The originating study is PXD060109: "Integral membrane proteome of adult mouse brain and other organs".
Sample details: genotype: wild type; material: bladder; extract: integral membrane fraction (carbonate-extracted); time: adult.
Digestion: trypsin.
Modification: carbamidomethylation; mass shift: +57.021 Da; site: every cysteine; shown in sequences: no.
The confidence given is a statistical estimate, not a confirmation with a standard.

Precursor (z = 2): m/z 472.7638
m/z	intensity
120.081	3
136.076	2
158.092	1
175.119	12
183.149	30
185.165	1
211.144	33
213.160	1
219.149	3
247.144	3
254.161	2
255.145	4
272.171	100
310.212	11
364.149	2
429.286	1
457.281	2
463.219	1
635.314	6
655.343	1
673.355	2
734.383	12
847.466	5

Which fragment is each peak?
  175.12 y1
  272.17 y2
  635.31 y5
  734.38 y6
  847.47 y7
  211.14 b2
  310.21 b3
  457.28 b4
  673.36 b6
  158.09 y1-NH3
  254.16 y2-H2O
  255.15 y2-NH3
  655.34 b6-H2O
  183.15 a2
  429.29 a4
  185.17 int. LV-CO
  213.16 int. LV
  219.15 int. VF-CO
  247.14 int. VF
  364.15 int. FTD
  463.22 int. VFTD
  120.08 imm(F)

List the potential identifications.
* PLVFTDPR (99%)

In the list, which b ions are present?
b2, b3, b4 and b6.